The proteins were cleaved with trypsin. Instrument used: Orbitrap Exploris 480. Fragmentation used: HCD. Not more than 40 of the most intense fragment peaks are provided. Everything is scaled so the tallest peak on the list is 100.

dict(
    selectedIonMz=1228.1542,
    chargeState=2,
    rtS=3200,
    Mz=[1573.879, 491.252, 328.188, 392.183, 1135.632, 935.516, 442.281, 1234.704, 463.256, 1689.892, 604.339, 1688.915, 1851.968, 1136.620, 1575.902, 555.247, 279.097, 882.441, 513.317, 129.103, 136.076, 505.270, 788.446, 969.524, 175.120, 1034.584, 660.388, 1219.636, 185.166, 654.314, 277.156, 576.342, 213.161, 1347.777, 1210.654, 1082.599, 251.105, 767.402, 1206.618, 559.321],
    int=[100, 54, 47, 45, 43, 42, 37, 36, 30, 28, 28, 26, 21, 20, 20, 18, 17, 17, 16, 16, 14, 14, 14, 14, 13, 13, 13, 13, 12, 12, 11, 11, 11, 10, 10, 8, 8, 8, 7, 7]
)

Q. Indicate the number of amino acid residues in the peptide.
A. The peptide is 21 residues long.

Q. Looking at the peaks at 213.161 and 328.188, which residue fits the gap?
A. Between the peaks lies a gap of 115.027, matching aspartate (D), for which the residue mass is 115.027.

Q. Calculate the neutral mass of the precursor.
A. (m/z − 1.00728) × 2 = 2454.294 Da.

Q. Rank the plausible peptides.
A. VIDYLYDPEIVTVFQFAPAVR
Probability: 99%

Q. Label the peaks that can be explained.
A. y1 +R at 175.120, y4 +PAV at 442.281, y5 +A at 513.317, y6 +F at 660.388, y7 +Q at 788.446, y8 +F at 935.516, y9 +V at 1034.584, y10 +T at 1135.632, y11 +V at 1234.704, y12 +I at 1347.777, y14 +PE at 1573.879, y15 +D at 1688.915, y16 +Y at 1851.968, b2 +VI at 213.161, b3 +D at 328.188, b4 +Y at 491.252, b5 +L at 604.339, b6 +Y at 767.402, y10-H2O++ at 559.321, a2 at 185.166, a4 at 463.256, a5 at 576.342, p-NH3++ at 1219.636, internal-DY-CO at 251.105, internal-YL at 277.156, internal-DY at 279.097, internal-IDY at 392.183, internal-IDYL at 505.270, internal-DYLY at 555.247, imm Y at 136.076

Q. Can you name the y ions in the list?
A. y1, y4, y5, y6, y7, y8, y9, y10, y11, y12, y14, y15 and y16.

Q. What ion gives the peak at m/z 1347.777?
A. The ion at m/z 1347.777 is y12, corresponding to the last 12 residues (IVTVFQFAPAVR), charge 1+.